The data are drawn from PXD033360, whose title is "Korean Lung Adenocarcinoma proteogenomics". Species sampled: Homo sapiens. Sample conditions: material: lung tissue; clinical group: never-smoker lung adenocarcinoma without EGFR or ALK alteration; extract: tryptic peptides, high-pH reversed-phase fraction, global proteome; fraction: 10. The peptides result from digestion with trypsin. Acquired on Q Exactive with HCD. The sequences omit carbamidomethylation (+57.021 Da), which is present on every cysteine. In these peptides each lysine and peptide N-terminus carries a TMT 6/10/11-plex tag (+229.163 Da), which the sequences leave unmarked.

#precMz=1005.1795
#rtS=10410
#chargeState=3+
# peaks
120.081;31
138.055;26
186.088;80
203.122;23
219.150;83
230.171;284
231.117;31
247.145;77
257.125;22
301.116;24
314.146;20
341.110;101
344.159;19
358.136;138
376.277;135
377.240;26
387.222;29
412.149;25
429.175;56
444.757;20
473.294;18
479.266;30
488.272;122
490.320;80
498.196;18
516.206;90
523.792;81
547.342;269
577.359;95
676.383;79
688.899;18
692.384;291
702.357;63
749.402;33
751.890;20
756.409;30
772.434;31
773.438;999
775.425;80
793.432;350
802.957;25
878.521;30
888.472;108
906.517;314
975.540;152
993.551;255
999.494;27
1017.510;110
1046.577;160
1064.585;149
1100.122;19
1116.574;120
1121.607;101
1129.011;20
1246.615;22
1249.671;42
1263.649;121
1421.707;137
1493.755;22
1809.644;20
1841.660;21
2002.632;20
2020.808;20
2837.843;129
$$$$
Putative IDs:
#1 FTVDTISAGQGDVMVFVEDPEGNK - high, 99%
Calculated monoisotopic mass: 3012.5156 Da
Backbone bonds with an ion: 20 of 23
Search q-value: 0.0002
Source protein: Filamin-B (FLNB, O75369)
Protein's organism: Homo sapiens
Order not fixed by the main ion series: T2-V3, G11-D12, M14-V15
Explained peaks: 376.277 is y1 +K | 490.320 is y2 +N | 547.342 is y3 +G | 676.383 is y4 +E | 773.438 is y5 +P | 387.222 is y5++ | 888.472 is y6 +D | 1017.510 is y7 +E | 1116.574 is y8 +V | 1263.649 is y9 +F | 1493.755 is y11 +MV | 377.240 is b1 +F | 577.359 is b3 +TV | 692.384 is b4 +D | 793.432 is b5 +T | 906.517 is b6 +I | 993.551 is b7 +S | 1064.585 is b8 +A | 1121.607 is b9 +G | 1249.671 is b10 +Q | 1421.707 is b12 +GD | 473.294 is y2-NH3 | 756.409 is y5-NH3 | 1246.615 is y9-NH3 | 775.425 is b5-H2O | 975.540 is b7-H2O | 1046.577 is b8-H2O | 878.521 is a6 | 186.088 is internal GQ | 203.122 is internal VM-CO | 219.150 is internal VF-CO | 231.117 is internal VM | 247.145 is internal VF | 257.125 is internal AGQ | 301.116 is internal QGD | 314.146 is internal AGQG | 344.159 is internal SAGQ | 358.136 is internal GQGD | 120.081 is imm(F) | 230.171 is whole tag